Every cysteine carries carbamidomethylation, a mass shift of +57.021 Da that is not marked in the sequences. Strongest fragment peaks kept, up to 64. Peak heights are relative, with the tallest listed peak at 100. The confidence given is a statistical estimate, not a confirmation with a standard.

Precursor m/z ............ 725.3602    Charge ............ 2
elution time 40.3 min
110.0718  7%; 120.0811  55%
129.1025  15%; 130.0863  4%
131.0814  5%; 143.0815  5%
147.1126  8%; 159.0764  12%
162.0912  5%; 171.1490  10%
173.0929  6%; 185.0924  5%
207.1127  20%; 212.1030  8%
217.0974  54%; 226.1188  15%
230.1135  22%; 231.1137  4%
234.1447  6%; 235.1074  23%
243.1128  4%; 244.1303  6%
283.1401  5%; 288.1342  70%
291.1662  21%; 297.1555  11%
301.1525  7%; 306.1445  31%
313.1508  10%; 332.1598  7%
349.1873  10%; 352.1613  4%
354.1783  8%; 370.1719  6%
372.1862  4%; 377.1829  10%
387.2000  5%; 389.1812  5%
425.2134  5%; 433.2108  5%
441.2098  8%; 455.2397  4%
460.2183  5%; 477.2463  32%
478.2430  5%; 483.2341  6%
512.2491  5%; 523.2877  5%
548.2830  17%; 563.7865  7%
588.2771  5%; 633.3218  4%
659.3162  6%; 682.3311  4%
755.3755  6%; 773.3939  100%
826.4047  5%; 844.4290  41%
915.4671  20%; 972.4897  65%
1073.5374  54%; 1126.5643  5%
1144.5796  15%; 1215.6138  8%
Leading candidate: FSAATGAAPQAWGSK, probability 99%
Error: +0.7 ppm | Matched intensity: 85% | Backbone bonds with an ion: 12 of 14 | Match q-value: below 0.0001 | From protein: Lipoprotein (MXAN_1162, Q1DD51) | Protein's organism: Myxococcus xanthus | Observed mass: 1448.706 Da | Residues the ladder does not order: F1-S2, P9-Q10
Ion assignments: {"y7": 773.3939, "b3-H2O": 288.1342, "y10": 972.4897, "imm F": 120.0811, "b2-H2O": 217.0974, "y11": 1073.5374, "y8": 844.4290, "y4": 477.2463, "b3": 306.1445, "b2": 235.1074, "internal SAA": 230.1135, "y3": 291.1662, "y9": 915.4671, "a2": 207.1127, "y5": 548.2830, "y1-H2O": 129.1025, "y12": 1144.5796, "internal PQ": 226.1188, "internal SA": 159.0764, "internal APQ": 297.1555, "a4": 349.1873, "b4": 377.1829, "y1": 147.1126, "internal SAA-H2O": 212.1030, "y13": 1215.6138, "internal AATG": 301.1525, "y12-H2O++": 563.7865, "internal AT": 173.0929, "y2": 234.1447, "internal AAT": 244.1303, "internal PQAW": 483.2341, "b8-H2O": 659.3162, "y7++": 387.2000, "b7-H2O": 588.2771, "y12-H2O": 1126.5643, "internal AA": 143.0815, "b5-H2O": 460.2183, "internal SA-CO": 131.0814, "y1-NH3": 130.0863}

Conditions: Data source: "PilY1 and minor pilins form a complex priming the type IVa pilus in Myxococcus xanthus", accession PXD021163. The specimen is from Myxococcus xanthus DK 1622. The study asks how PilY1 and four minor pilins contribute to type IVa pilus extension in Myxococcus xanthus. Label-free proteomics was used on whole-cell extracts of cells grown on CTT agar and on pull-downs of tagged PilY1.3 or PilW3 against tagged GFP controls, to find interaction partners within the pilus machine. Recorded for this sample: strain: DK1622 derivative. Digestion protease: trypsin. The peptides were measured on Q Exactive.